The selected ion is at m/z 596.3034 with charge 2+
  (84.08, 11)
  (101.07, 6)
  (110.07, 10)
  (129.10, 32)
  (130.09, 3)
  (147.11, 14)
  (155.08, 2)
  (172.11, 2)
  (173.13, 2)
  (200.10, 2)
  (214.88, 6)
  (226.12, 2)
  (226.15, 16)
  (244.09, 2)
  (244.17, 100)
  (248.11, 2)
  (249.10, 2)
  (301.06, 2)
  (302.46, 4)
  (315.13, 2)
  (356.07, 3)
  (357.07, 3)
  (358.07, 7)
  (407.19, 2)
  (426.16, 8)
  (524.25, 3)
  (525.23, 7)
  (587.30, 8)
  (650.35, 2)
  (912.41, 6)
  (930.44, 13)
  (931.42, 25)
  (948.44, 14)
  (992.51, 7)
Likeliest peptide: QADQVYKDPK - near certain, 99%
Mods: none
Theoretical neutral mass: 1190.5932 Da
Matched intensity: 85%
Bonds covered: 5 of 9
Organism: Nasonia vitripennis
Residues whose order the peaks leave open: Q1-A2, Q4-V5, Y6-D8
Fragment ions: 84.08 imm K-NH3; 101.07 a1; 129.10 y1-H2O; 130.09 y1-NH3; 147.11 y1; 172.11 a2; 200.10 b2; 226.15 y2-H2O; 244.09 int DQ; 244.17 y2; 315.13 b3; 407.19 int YKD; 426.16 b4-NH3; 524.25 b5-H2O; 525.23 b5-NH3; 587.30 p-H2O++; 650.35 y5; 930.44 b8-H2O; 931.42 b8-NH3; 948.44 b8; 992.51 y8

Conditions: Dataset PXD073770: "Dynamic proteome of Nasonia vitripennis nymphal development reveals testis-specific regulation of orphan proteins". The specimen is from Nasonia vitripennis. The proteins underwent trypsin digestion. For these measurements the instrument was Q Exactive HF.